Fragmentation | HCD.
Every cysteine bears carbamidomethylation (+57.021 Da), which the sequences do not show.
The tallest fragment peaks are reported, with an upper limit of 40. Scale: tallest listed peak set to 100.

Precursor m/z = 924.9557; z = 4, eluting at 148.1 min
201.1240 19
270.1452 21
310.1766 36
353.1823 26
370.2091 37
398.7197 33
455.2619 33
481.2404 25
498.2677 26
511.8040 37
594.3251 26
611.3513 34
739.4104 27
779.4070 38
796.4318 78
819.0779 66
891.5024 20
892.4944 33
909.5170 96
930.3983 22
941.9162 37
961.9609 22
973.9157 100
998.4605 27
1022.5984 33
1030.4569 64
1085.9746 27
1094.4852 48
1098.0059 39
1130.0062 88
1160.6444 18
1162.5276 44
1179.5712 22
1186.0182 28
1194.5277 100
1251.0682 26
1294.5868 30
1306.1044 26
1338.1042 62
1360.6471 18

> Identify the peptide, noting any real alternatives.
QLQQIQGLISSIEAQLSELRSEM[Oxidation]ECQNQEYK
Estimated probability: 99%
Lower-ranked matches: none close

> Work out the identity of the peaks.
- int. IS, 201.1240
- y(2), 310.1766
- b(3)-NH3, 353.1823
- b(3), 370.2091
- b(4)-NH3, 481.2404
- b(4), 498.2677
- b(5)-NH3, 594.3251
- b(5), 611.3513
- b(6), 739.4104
- b(7)-NH3, 779.4070
- b(7), 796.4318
- b(8)-H2O, 891.5024
- b(8)-NH3, 892.4944
- b(8), 909.5170
- y(14)²⁺, 930.3983
- y(15)-CH4SO²⁺, 941.9162
- y(15)²⁺, 973.9157
- y(16)-CH4SO²⁺, 998.4605
- b(9), 1022.5984
- y(16)²⁺, 1030.4569
- y(17)-NH3²⁺, 1085.9746
- y(17)²⁺, 1094.4852
- y(18)-CH4SO²⁺, 1098.0059
- y(18)²⁺, 1130.0062
- y(19)-CH4SO²⁺, 1162.5276
- y(19)-NH3²⁺, 1186.0182
- y(19)²⁺, 1194.5277
- y(20)²⁺, 1251.0682
- y(21)²⁺, 1294.5868
- y(22)-CH4SO²⁺, 1306.1044
- y(22)²⁺, 1338.1042

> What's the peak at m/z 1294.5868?
m/z 1294.5868, ion y(21)²⁺, the last 21 residues (SIEAQLSELRSEMECQNQEYK), charge 2+.